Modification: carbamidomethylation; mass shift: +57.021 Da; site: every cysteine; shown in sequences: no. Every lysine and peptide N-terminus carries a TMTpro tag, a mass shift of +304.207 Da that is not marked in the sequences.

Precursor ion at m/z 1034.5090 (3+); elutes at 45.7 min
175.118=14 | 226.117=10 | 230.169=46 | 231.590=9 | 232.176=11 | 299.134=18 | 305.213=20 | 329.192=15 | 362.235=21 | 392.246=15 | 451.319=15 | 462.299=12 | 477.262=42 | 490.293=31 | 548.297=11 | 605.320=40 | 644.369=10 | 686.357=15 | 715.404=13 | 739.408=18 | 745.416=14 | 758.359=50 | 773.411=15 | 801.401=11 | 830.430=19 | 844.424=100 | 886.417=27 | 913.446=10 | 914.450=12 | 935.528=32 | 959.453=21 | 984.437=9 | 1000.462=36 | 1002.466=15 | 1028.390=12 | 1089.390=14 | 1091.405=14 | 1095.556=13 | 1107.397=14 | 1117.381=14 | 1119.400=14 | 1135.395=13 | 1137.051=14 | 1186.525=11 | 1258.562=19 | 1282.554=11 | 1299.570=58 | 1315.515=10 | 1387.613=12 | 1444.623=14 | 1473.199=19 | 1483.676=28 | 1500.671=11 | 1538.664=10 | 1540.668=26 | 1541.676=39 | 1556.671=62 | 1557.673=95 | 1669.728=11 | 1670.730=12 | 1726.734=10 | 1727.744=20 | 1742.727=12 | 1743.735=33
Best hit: GDAGPAGPKGEP[Oxidation]GSP[Oxidation]GENGAP[Oxidation]GQMGPR
ID confidence: 65%
Other candidates: GDAGPAGPKGEP[Oxidation]GSP[Oxidation]GENGAPGQM[Oxidation]GPR (10%); anything else (25%)
The peaks do not settle the modification site.
Peak annotations for the first candidate: 175.118 (y1); 226.117 (internal AGP); 299.134 (internal P[Oxidation]GQ); 305.213 (cleaved tag); 329.192 (y3); 362.235 (b1); 477.262 (b2); 548.297 (b3); 605.320 (b4); 745.416 (a6); 758.359 (y7); 773.411 (b6); 830.430 (b7); 886.417 (y9); 1000.462 (y10); 1186.525 (y12); 1282.554 (y13-NH3); 1299.570 (y13); 1538.664 (y16-H2O); 1556.671 (y16); 1557.673 (y16 iso1); 1742.727 (y18)

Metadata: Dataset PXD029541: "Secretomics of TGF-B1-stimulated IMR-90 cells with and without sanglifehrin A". The analysed material came from Homo sapiens. Experimental condition: strain: IMR-90; material: lung fibroblast culture supernatant (secretome); method: TMT multiplexed, Orbitrap Fusion Lumos; extract: tryptic peptides. The proteins had been digested by trypsin.